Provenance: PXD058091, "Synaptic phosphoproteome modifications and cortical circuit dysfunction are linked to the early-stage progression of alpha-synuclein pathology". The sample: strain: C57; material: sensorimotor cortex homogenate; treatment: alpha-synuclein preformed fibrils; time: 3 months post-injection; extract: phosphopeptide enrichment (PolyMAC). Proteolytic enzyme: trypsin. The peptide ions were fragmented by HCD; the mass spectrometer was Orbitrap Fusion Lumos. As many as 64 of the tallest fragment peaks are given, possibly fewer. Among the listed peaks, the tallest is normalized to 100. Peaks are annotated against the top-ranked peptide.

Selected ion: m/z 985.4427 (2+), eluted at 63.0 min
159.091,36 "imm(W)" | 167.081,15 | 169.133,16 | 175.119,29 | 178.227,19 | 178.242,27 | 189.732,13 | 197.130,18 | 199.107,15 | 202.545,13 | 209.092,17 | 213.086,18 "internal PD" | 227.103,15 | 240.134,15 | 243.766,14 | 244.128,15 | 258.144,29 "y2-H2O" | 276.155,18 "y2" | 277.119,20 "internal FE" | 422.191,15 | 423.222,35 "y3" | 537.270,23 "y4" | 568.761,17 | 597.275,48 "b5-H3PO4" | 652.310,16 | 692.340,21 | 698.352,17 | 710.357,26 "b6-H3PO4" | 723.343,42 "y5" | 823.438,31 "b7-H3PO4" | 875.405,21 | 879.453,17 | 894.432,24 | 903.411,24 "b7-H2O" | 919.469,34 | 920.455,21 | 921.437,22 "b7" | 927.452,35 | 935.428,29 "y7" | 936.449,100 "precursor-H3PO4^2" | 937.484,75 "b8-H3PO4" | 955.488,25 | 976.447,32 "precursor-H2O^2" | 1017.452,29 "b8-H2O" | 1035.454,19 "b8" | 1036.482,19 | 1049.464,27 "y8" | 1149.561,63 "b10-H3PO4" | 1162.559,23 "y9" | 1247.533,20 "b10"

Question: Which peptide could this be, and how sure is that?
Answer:
- ENRQS[Phospho]IINPDWNFEK (prob. 0.99)

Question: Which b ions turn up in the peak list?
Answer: b7, b8 and b10.

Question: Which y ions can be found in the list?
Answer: y2, y3, y4, y5, y7, y8 and y9.

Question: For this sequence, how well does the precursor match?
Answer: Calculation gives m/z 985.4438, hence an error of -1.1 ppm.

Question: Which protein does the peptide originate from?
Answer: Vesicle-fusing ATPase (Nsf, P46460), residues 203 to 217.